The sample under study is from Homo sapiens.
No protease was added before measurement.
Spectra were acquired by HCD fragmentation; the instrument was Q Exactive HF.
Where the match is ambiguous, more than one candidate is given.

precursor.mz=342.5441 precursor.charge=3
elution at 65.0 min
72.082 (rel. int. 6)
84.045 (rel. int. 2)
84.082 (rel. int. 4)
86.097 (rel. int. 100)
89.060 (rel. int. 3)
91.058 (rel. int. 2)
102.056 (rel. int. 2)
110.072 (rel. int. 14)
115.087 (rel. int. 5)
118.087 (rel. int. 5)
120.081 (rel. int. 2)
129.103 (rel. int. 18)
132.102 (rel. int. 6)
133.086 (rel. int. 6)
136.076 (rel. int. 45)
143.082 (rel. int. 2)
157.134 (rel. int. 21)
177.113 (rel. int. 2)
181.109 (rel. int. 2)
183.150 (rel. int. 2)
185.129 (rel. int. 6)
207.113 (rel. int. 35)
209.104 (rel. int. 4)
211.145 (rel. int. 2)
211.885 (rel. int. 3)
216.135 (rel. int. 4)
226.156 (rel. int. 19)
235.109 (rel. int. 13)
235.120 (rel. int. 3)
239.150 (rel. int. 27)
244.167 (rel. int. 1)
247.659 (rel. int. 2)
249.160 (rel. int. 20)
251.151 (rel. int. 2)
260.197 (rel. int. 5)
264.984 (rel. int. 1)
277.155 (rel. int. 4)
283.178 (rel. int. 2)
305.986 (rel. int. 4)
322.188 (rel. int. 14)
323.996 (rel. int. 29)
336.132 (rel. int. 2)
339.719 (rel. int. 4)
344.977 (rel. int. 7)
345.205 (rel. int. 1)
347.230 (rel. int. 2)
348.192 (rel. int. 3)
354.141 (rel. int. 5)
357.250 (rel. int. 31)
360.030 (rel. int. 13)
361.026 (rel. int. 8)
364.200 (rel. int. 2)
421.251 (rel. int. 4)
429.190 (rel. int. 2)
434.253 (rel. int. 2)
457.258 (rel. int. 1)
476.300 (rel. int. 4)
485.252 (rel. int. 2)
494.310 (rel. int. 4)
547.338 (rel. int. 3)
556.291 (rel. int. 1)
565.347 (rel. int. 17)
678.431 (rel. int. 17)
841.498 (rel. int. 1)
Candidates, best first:
- LAYIAHPKL (firm, 99%)
PTMs: none
Chemical formula: C50H80N12O11
Theoretical neutral mass: 1024.6070 Da
Explained intensity: 70%
Cleavages seen: 7 of 8
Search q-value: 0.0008
Measured neutral mass: 1024.610 Da
Order taken from the database: L1-A2
Fragment ions: immonium K-NH3 (84.08), immonium L/I (86.10), immonium H (110.07), y1 (132.10), immonium Y (136.08), a2 (157.13), int(AH-CO) (181.11), b2 (185.13), int(AY-CO) (207.11), int(AH) (209.10), int(PK) (226.16), int(AY) (235.11), int(HP) (235.12), y4++ (247.66), int(YI-CO) (249.16), y2 (260.20), int(YI) (277.16), y5++ (283.18), int(IAH) (322.19), y6++ (339.72), b3 (348.19), y3 (357.25), y7++ (421.25), int(AHPK) (434.25), y4-H2O (476.30), int(YIAH) (485.25), y4 (494.31), y5 (565.35), y6 (678.43), y7 (841.50)